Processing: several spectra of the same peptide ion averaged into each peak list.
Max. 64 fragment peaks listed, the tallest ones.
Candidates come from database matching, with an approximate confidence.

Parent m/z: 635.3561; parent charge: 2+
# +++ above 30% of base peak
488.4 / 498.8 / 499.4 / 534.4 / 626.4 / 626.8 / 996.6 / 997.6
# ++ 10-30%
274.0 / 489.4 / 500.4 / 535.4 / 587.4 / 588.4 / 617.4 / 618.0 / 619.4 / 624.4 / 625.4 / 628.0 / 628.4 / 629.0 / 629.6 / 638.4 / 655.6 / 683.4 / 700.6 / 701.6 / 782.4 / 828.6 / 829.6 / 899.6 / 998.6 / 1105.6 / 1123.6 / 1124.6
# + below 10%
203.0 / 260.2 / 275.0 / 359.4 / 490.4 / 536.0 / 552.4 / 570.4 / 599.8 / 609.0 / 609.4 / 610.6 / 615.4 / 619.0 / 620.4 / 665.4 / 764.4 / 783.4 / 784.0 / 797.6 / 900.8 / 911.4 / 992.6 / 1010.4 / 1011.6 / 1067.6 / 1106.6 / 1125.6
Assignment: SDAPAQIVEVLK (confident)
Bonds covered: 10 of 11
Fragment annotation: 203.0 [b2]; 260.2 [y2]; 274.0 [b3]; 359.4 [y3]; 488.4 [y4]; 489.4 [y4 isotope]; 498.8 [y9 2+]; 534.4 [y10 2+]; 552.4 [b6-H2O]; 570.4 [y5-NH3 or b6]; 587.4 [y5]; 588.4 [y5 isotope]; 626.4 [precursor-H2O 2+]; 665.4 [b7-H2O]; 683.4 [b7]; 700.6 [y6]; 701.6 [y6 isotope]; 764.4 [b8-H2O]; 782.4 [b8]; 783.4 [b8 isotope]; 828.6 [y7]; 829.6 [y7 isotope]; 899.6 [y8]; 911.4 [b9]; 992.6 [b10-H2O]; 996.6 [y9]; 997.6 [y9 isotope]; 1010.4 [b10]; 1067.6 [y10]; 1105.6 [b11-H2O]; 1123.6 [b11]; 1124.6 [b11 isotope]

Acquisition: Taxonomy: Danio rerio. Fragment ions were generated by CID. MS2 resolution: low (0.5 m/z tolerance).